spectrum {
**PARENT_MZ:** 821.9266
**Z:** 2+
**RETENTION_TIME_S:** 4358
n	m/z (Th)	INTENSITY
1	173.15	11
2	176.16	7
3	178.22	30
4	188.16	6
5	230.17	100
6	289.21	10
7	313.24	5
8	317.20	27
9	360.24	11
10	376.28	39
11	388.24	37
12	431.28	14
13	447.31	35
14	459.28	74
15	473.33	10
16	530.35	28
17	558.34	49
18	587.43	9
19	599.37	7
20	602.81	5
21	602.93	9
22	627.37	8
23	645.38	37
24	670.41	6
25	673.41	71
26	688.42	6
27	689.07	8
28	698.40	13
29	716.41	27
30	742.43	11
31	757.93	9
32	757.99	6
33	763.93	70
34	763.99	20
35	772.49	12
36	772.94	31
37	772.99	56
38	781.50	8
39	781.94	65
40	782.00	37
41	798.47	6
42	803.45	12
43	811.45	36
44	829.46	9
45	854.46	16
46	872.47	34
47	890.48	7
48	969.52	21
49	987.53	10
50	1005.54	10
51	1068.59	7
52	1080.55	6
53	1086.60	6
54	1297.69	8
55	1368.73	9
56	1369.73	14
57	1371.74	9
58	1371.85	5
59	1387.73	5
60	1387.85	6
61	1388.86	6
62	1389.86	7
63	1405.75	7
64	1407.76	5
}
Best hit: (+229.16)-SAAVSASS(+79.97)PEAK(+229.16)
Chance of being right: 0.99
Alternatives: none close
Modifications: a TMT 6/10/11-plex tag on the N-terminus, phosphorylation on S8 and a TMT 6/10/11-plex tag on K12
Elemental formula: C61[13C]8H118N15[15N]2O26P
Calculated monoisotopic mass: 1641.8381 Da
Mass error: +0.4 ppm
Cleavages seen: 10 of 11
Protein: DNA mismatch repair protein Msh6 (Msh6, P54276)
Position in protein: 56-67
Neutral mass: 1641.839 Da
Order taken from the database: P9-E10
Annotated peaks: 230.17 intact tag, 459.28 b_3, 673.41 y_4, 558.34 b_4, 376.28 y_1, 388.24 b_2, 645.38 b_5, 447.31 y_2, 872.47 b_8-98, 772.94 parent-98^2, 530.35 a_4, 317.20 b_1, 716.41 b_6, 969.52 b_9-98, 431.28 a_3, 698.40 b_6-18, 803.45 b_7, 360.24 a_2, 742.43 y_5-98, 987.53 y_8-98, 289.21 a_1, 829.46 y_6-98, 627.37 b_5-18, 688.42 a_6, 1086.60 y_9-98

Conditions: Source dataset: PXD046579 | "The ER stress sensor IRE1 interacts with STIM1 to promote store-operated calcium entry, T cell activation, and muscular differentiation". Organism of origin: Mus musculus. The sample was digested using trypsin. The peptide ions were fragmented by HCD; the mass spectrometer was Orbitrap Fusion Lumos.